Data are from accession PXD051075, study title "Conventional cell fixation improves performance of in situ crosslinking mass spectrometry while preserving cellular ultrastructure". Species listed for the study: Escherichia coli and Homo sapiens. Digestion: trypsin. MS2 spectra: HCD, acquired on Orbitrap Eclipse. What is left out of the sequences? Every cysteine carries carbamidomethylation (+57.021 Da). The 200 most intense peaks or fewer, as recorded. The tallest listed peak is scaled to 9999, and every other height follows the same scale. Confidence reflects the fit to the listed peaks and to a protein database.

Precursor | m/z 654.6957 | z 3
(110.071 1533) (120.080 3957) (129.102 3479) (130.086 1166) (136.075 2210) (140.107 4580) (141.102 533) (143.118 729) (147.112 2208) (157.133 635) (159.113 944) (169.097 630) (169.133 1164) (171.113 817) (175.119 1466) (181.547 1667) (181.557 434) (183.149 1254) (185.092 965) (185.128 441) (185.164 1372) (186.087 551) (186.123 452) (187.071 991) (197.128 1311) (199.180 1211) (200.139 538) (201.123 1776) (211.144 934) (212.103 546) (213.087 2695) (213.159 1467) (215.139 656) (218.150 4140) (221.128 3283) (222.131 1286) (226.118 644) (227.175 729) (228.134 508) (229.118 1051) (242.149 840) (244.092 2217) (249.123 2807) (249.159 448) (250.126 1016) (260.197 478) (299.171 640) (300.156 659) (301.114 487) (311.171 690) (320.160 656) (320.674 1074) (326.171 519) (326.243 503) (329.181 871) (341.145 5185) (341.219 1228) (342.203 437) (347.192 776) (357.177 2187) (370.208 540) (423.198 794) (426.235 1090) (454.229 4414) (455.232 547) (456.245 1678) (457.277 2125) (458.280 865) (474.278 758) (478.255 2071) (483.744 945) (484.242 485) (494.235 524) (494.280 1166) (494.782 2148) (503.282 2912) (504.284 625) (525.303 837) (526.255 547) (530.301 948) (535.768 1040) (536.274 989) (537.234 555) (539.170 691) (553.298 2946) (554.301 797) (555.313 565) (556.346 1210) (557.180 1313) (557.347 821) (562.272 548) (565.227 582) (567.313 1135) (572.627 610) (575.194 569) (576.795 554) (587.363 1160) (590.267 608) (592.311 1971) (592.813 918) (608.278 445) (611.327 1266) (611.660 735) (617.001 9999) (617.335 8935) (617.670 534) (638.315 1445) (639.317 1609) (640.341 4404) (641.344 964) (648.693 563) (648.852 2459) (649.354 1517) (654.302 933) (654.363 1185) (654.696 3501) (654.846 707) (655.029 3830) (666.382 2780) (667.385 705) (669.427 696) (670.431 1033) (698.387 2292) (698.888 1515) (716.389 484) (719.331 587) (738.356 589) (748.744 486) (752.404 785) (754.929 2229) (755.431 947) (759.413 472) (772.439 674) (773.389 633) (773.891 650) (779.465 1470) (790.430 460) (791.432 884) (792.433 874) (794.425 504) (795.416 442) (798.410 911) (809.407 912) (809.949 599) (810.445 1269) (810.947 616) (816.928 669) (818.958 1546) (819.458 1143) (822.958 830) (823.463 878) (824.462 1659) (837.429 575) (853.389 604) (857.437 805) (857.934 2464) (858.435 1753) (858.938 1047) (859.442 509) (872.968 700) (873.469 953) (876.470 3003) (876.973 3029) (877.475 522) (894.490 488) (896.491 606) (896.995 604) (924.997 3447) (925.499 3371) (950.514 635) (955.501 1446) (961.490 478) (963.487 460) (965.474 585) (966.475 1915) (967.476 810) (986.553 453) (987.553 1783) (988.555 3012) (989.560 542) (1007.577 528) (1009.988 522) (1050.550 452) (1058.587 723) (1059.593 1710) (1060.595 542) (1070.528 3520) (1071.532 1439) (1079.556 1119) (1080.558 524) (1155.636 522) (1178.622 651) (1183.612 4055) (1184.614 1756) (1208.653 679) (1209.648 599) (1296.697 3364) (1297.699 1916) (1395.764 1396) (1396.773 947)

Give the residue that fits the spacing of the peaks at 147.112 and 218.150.
The match is alanine (A): gap 71.038, residue mass 71.037.

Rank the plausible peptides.
IPDQLVILDMK(prop)HGVEAK
Conf.: good
Lower-ranked matches: none in contention

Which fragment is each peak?
y1 (147.112), y2 (218.150), y3 (347.192), y5 (503.282), y6 (640.341), y6++ (320.674), y7 (824.462), y8 (955.501), y8++ (478.255), y9 (1070.528), y9++ (535.768), y10 (1183.612), y10++ (592.311), y11 (1296.697), y11++ (648.852), y12 (1395.764), y12++ (698.387), y13++ (754.929), y14++ (818.958), y15++ (876.470), y16++ (924.997), y16+++ (617.001), b2 (211.144), b3 (326.171), b4 (454.229), b5 (567.313), b6 (666.382), b7 (779.465), b9 (1007.577), b15++ (872.968), y1-H2O (129.102), y1-NH3 (130.086), y2-H2O (200.139), y2-NH3 (201.123), y3-H2O (329.181), y14-H2O++ (809.949), y14-NH3++ (810.445), a2 (183.149), a4 (426.235), parent-H2O+++ (648.693), parent+++ (654.696), int(VEA) (300.156), int(LVI) (326.243), int(PDQ) (341.145), int(QLV) (341.219), int(ILD) (342.203), int(DQL) (357.177), int(HGVE) (423.198), int(DQLV) (456.245), int(PDQLV) (553.298), H immonium (110.071), b4 M+1 (455.232), y5 M+1 (504.284), y9++ M+1 (536.274), int(PDQLV) M+1 (554.301), y10++ M+1 (592.813), y16+++ M+1 (617.335), y16+++ M+2 (617.670), y6 M+1 (641.344), y11++ M+1 (649.354), parent+++ M+1 (655.029), b6 M+1 (667.385), y12++ M+1 (698.888), y13++ M+1 (755.431), y14-NH3++ M+1 (810.947), y14++ M+1 (819.458), b15++ M+1 (873.469), y15++ M+1 (876.973), y15++ M+2 (877.475), y16++ M+1 (925.499), y9 M+1 (1071.532), y10 M+1 (1184.614), y11 M+1 (1297.699), y12 M+1 (1396.773)